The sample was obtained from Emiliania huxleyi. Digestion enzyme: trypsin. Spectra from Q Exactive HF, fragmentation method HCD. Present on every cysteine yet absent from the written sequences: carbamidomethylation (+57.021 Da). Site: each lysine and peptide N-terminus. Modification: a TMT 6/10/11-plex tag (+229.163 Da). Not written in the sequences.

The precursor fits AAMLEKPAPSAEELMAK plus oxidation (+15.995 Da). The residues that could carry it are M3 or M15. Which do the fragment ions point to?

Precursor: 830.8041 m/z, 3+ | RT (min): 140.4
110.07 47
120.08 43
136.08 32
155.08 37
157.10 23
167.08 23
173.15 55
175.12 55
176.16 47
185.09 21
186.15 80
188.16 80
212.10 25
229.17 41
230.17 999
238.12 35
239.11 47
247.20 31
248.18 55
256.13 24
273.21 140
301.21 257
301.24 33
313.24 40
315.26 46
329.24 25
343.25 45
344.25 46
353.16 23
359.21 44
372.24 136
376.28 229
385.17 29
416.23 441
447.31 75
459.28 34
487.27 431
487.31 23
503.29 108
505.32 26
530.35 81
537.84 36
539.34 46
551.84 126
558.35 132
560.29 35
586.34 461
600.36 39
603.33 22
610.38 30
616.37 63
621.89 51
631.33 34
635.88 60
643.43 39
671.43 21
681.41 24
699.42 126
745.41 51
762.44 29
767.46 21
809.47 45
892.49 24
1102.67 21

Judged by b3 at 503.29, b6^2 at 551.84 and b4 at 616.37, the fit is to M15 and not to M3. The peptide is AAMLEKPAPSAEELM(+15.99)AK, with the modification on M15.

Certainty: 99%
Peak labels:
intact tag: 230.17
internal APS-18: 238.12
internal APS: 256.13
a1: 273.21
b1: 301.21
a2: 344.25
b2: 372.24
y1: 376.28
internal PSAE: 385.17
y2: 447.31
b3: 503.29
y3-64: 530.35
b6^2: 551.84
b7^2: 600.36
b4: 616.37
b8^2: 635.88
y4-64: 643.43
b5: 745.41
parent-64^3: 809.47
b13^2: 892.49
b6: 1102.67